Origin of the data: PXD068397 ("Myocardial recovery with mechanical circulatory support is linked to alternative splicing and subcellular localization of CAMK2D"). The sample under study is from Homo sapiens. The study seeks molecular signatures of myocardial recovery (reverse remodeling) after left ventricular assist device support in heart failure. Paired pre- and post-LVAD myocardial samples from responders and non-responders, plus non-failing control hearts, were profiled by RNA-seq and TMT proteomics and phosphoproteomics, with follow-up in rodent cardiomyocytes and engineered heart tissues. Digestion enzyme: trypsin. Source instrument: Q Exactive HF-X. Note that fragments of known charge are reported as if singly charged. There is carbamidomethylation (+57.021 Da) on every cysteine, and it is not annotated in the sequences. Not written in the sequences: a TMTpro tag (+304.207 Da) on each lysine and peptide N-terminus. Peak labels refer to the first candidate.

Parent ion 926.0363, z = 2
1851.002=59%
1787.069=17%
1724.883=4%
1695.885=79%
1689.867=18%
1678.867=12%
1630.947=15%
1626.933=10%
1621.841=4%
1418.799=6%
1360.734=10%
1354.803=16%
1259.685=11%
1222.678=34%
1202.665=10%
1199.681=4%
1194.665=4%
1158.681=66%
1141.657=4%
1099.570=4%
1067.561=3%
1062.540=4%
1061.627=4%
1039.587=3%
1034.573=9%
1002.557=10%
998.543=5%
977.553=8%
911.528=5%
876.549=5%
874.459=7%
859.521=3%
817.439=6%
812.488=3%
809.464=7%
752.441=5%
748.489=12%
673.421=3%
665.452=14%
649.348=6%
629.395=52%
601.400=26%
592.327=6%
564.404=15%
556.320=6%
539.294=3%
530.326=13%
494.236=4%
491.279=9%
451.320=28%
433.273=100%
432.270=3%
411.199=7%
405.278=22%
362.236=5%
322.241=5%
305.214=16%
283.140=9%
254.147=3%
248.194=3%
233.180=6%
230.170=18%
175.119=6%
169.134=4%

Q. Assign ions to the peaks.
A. 451.320 -> y1; 564.404 -> y2; 665.452 -> y3; 812.488 -> y4; 1222.678 -> y8; 1418.799 -> y10; 433.273 -> b1; 530.326 -> b2; 629.395 -> b3; 911.528 -> b6; 1039.587 -> b7; 748.489 -> y4-64; 876.549 -> y5-64; 1061.627 -> y7-64; 1158.681 -> y8-64; 1354.803 -> y10-64; 405.278 -> a1; 601.400 -> a3; 283.140 -> PGQ internal; 411.199 -> PGQQ internal; 305.214 -> whole tag

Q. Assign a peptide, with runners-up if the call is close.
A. QPVPGQQM(ox)TLK (prob. 99%)

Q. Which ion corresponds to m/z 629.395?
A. The ion observed at m/z 629.395 is b3. It represents the first 3 residues (QPV), charge 1+.

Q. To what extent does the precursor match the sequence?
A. The calculated value is m/z 926.0363, and the resulting error is 0.0 ppm.